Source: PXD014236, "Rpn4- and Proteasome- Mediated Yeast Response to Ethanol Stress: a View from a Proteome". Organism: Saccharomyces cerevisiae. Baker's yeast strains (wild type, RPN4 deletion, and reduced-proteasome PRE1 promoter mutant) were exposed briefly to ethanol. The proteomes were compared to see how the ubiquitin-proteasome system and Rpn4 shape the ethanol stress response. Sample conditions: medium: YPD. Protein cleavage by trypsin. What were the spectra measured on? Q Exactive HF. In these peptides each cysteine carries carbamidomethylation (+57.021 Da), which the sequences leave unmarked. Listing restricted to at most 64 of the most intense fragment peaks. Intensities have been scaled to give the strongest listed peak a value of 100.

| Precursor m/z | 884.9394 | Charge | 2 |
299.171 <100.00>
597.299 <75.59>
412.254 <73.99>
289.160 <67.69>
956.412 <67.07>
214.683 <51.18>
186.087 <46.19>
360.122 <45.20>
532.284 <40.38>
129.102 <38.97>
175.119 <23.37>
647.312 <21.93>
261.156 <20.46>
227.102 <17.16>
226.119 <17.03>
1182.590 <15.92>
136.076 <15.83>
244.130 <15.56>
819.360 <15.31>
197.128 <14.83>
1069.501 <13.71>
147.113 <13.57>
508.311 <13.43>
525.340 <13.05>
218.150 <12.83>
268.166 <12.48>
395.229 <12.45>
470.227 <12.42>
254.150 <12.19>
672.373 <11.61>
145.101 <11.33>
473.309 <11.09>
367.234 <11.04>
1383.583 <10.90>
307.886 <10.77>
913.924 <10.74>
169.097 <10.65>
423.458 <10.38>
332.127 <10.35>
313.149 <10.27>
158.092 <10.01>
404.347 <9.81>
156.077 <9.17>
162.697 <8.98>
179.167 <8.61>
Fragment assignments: 175.119 = y1, 289.160 = y2, 532.284 = y4, 647.312 = y5, 819.360 = y7, 956.412 = y8, 1069.501 = y9, 1182.590 = y10, 158.092 = y1-17
Proposed peptide: VDLSTALIHGDDKDNR, probability 0.99
Modifications: none; Theoretical neutral mass: 1767.8751 Da; Mass error: -6.2 ppm; Explained intensity: 26%; Backbone bonds with an ion: 8 of 15; Protein's organism: Saccharomyces cerevisiae